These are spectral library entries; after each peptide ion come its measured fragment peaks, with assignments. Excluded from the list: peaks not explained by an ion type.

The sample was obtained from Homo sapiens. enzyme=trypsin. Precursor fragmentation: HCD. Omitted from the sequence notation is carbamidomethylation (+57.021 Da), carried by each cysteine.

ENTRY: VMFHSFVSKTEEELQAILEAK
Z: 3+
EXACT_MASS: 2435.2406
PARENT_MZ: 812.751
|mz|intensity|ion|
|-----|-----|-----|
|102.0550|19|E immonium|
|110.0710|76|H immonium|
|120.0804|72|F immonium|
|129.1017|94|y(1)-H2O+|
|130.0858|19|y(1)-NH3+|
|147.1118|50|y(1)+|
|203.1197|78|a(2)+|
|216.1330|29|internal SK|
|218.1488|100|y(2)+|
|231.1155|53|b(2)+|
|257.1387|18|internal FH-CO|
|259.0913|31|internal EE|
|285.1323|37|internal FH|
|329.1799|27|y(3)-H2O+|
|347.1891|40|y(3)+|
|372.1662|18|internal FHS|
|460.2736|61|y(4)+|
|487.2430|35|a(4)+|
|515.2411|30|b(4)+|
|573.3573|22|y(5)+|
|602.2725|31|b(5)+|
|644.3928|69|y(6)+|
|687.0252|38|y(18)+++|
|749.3313|21|b(6)+|
|772.4530|63|y(7)+|
|776.3559|21|b(13)++|
|806.7526|23|prec-H2O+++|
|832.9004|25|b(14)++|
|844.4479|18|y(15)++|
|848.4053|59|b(7)+|
|885.5384|53|y(8)+|
|896.9390|19|b(15)++|
|917.9993|20|y(16)++|
|932.4482|33|b(16)++|
|935.4402|24|b(8)+|
|961.5049|58|y(17)++|
|1014.5809|39|y(9)+|
|1021.5229|20|y(18)-NH3++|
|1030.0382|24|y(18)++|
|1030.5354|46|y(18)++ 13C|
|1103.5696|27|y(19)++|
|1104.0728|40|y(19)++ 13C|
|1143.6221|37|y(10)+|
|1272.6642|20|y(11)+|
|1273.6680|21|y(11)+ 13C|
|1373.7054|32|y(12)+|
|1374.7180|32|y(12)+ 13C|
//
Conf.: 99%

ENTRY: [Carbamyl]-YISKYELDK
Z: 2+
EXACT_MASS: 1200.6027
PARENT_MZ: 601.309
|mz|intensity|ion|
|-----|-----|-----|
|84.0450|8|E-H2O immonium|
|84.0815|55|K-NH3 immonium|
|86.0972|100|L/I immonium|
|102.0553|4|E immonium|
|129.1026|76|y(1)-H2O+|
|130.0865|25|y(1)-NH3+|
|136.0759|76|Y immonium|
|147.1127|49|y(1)+|
|173.1287|37|internal IS-CO|
|179.0815|79|a(1)+|
|201.1235|22|internal IS|
|207.0767|56|b(1)+|
|216.1346|18|internal SK|
|262.1414|15|y(2)+|
|293.1124|4|internal YE|
|320.1617|7|b(2)+|
|375.2242|14|y(3)+|
|441.7313|5|y(7)++|
|489.2625|4|y(8)-H2O++|
|492.2855|4|internal ISKY|
|504.2643|13|y(4)+|
|667.3252|19|y(5)+|
|882.4592|40|y(7)+|
//
Conf.: 99%

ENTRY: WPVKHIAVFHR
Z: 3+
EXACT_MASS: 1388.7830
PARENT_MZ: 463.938
|mz|intensity|ion|
|-----|-----|-----|
|110.0724|21|H immonium|
|120.0820|5|F immonium|
|158.0935|3|y(1)-NH3+|
|159.0925|100|W immonium|
|169.1346|13|internal PV-CO|
|175.1198|28|y(1)+|
|197.1289|3|internal PV|
|223.1562|4|internal HI-CO|
|251.1525|4|internal HI|
|279.6620|3|y(4)++|
|285.1343|4|internal FH|
|295.1536|3|y(2)-NH3+|
|312.1796|13|y(2)+|
|315.1826|3|y(5)++|
|325.2249|5|internal PVK|
|363.2067|3|y(6)-NH3++|
|371.7266|3|y(6)++|
|372.7160|4|b(6)-NH3++|
|401.9109|5|y(10)+++|
|408.2353|5|b(7)-NH3++|
|440.2533|19|y(7)++|
|442.2228|3|y(3)-NH3+|
|458.2621|9|prec-NH3+++|
|459.2492|42|y(3)+|
|494.2788|12|b(4)-NH3+|
|504.3013|10|y(8)++|
|558.3174|49|y(4)+|
|602.3636|26|y(10)++|
|602.8647|33|y(10)++ 13C|
|629.3571|95|y(5)+|
|631.3438|36|b(5)-NH3+|
|646.4082|3|internal PVKHIA|
|742.4398|33|y(6)+|
|815.4635|5|b(7)-NH3+|
|879.4974|46|y(7)+|
|1007.6008|10|y(8)+|
//
Conf.: 99%

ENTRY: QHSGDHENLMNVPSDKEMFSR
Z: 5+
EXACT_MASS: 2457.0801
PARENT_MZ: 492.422
|mz|intensity|ion|
|-----|-----|-----|
|102.0548|3|E immonium|
|104.0528|14|M immonium|
|110.0710|6|H immonium|
|120.0803|14|F immonium|
|157.0963|7|internal PS-CO|
|175.1183|5|y(1)+|
|185.0912|6|internal PS|
|244.1283|3|internal DK|
|246.0885|3|internal MN|
|249.0966|9|b(2)-NH3+|
|262.1501|3|y(2)+|
|300.1167|5|internal PSD|
|366.1727|14|y(9)+++|
|366.5068|16|y(9)+++ 13C|
|409.2191|11|y(3)+|
|444.1696|20|b(8)-H2O++|
|444.6655|28|b(8)-NH3++|
|453.1765|15|b(8)++|
|487.2110|11|b(13)+++|
|500.2291|18|y(8)++|
|500.7159|25|b(9)-H2O++|
|501.2079|22|b(9)-NH3++|
|509.7172|32|b(9)++|
|539.7476|8|y(9)-H2O++|
|540.2529|17|y(4)+|
|548.7551|100|y(9)++|
|566.2338|3|b(10)-H2O++|
|575.2344|13|b(10)++|
|623.2518|17|b(11)-H2O++|
|623.7510|22|b(11)-NH3++|
|632.2574|13|b(11)++|
|669.3022|19|y(5)+|
|797.3900|9|y(6)+|
|888.3179|7|b(8)-NH3+|
|912.4133|9|y(7)+|
|999.4512|16|y(8)+|
|1001.4073|7|b(9)-NH3+|
//
Conf.: 99%